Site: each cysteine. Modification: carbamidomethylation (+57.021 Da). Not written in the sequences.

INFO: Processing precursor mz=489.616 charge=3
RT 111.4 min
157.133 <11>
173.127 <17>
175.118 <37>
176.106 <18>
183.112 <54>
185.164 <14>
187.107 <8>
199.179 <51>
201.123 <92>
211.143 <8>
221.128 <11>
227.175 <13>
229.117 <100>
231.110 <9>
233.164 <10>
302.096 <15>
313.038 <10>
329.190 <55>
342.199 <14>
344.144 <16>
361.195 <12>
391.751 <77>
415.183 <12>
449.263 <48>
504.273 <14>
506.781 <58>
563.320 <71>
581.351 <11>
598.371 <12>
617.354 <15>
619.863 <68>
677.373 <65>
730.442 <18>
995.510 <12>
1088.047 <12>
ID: IDLIDDALLRPGR (confidence 0.50) or LDILDDALIRPGR (confidence 0.50)
Mass alone cannot separate the I and L versions.
Interpreted peaks (top candidate): 175.12 [y1], 329.19 [y3], 598.37 [y5], 391.75 [y7²⁺], 449.26 [y8²⁺], 506.78 [y9²⁺], 563.32 [y10²⁺], 619.86 [y11²⁺], 677.37 [y12²⁺], 229.12 [b2], 342.20 [b3], 581.35 [y5-NH3], 995.51 [y9-NH3], 201.12 [a2], 199.18 [internal LI-CO], 227.18 [internal LI], 302.10 [internal DDA], 344.14 [internal IDD], 415.18 [internal IDDA]

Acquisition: The sample was digested using trypsin. Data were collected on Q Exactive.